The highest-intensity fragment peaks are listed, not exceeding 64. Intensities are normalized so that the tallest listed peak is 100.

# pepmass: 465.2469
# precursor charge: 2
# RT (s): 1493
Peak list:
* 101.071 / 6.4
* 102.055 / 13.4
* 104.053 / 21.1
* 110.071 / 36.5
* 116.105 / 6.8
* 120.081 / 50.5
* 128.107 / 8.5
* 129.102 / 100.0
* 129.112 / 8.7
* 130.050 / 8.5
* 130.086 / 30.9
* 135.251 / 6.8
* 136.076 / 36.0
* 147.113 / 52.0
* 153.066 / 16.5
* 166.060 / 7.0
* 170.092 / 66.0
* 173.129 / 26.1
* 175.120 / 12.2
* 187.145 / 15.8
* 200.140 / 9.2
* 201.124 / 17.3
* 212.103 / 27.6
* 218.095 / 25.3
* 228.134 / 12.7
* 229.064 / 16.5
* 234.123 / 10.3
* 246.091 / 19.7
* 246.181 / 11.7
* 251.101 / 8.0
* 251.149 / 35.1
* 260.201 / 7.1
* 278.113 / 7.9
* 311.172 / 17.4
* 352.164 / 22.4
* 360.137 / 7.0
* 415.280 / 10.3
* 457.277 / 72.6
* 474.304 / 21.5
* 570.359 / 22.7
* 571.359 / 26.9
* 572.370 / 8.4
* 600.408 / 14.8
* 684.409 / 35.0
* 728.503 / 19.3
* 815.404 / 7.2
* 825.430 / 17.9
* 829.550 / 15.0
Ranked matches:
1. NMNLPNVK | 0.99
PTMs: none | Elemental formula: C39H68N12O12S | Cleavages seen: 5 of 7 | Precursor neutral mass: 928.479 Da | Order not shown by the fragments: N1-M2, P5-N6
Interpreted peaks: {"immonium M": 104.053, "y1-18": 129.102, "y1-17": 130.086, "y1": 147.113, "a2": 218.095, "b2-17": 229.064, "b2": 246.091, "y2": 246.181, "int. PNV": 311.172, "b3": 360.137, "y4": 457.277, "y5": 570.359, "y6": 684.409}

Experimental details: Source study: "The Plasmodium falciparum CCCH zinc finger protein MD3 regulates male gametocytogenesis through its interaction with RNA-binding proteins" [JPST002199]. Experimental condition: organism: Plasmodium falciparum. The peptides come from proteins digested with trypsin. MS2 fragmentation method: HCD.